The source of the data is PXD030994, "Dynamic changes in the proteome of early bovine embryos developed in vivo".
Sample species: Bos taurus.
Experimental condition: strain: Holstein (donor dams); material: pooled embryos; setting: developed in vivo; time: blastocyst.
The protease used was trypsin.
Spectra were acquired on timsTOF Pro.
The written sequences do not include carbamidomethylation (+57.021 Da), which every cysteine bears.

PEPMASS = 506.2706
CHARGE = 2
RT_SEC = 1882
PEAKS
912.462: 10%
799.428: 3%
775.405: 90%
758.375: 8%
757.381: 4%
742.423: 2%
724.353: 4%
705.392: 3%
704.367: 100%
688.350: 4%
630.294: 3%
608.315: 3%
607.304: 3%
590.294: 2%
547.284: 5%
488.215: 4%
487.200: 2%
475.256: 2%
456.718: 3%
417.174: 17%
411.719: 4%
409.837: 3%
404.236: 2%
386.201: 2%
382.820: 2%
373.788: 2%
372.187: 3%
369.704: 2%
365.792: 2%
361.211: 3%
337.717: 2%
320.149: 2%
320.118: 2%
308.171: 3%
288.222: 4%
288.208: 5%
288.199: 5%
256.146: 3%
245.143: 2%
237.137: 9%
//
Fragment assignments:
237.137,b2
288.199,y2
308.171,b3
386.201,y3-NH3
417.174,internal PGFD
590.294,y5-NH3
607.304,y5
704.367,y6
724.353,b7
757.381,y7-H2O
758.375,y7-NH3
775.405,y7
912.462,y8
What it could be:
1. VHAPGFDLR - 0.99
PTMs: none; Molecular formula: C46H70N14O12; Backbone bonds with an ion: 5 of 8; Taxon: Bos taurus; Neutral mass: 1010.527 Da